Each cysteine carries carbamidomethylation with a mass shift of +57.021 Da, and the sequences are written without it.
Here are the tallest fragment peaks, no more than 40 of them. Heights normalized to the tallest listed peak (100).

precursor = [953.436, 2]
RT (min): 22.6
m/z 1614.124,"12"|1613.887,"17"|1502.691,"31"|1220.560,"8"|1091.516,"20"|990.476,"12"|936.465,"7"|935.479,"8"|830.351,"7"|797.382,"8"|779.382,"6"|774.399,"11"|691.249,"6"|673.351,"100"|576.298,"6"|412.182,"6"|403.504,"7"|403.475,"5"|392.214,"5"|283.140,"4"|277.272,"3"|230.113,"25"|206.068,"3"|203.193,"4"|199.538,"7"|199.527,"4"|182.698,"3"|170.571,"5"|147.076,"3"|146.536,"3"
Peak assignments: y4 = 392.214; y6 = 576.298; y7 = 673.351; y8 = 774.399; y10 = 990.476; y11 = 1091.516; y12 = 1220.560; y15 = 1502.691; b2 = 230.113; internal-PGQ = 283.140; internal-PGQE = 412.182
Top hit: TQSSPGQETSETPPSSTGK
Confidence: near certain, 99%
Cleavages seen: 9 of 18 | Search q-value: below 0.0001 | Taxon: Schistosoma mansoni | Precursor neutral mass: 1904.857 Da

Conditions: Organism of origin: Schistosoma mansoni. Enzyme: trypsin. Data acquired on Q Exactive HF.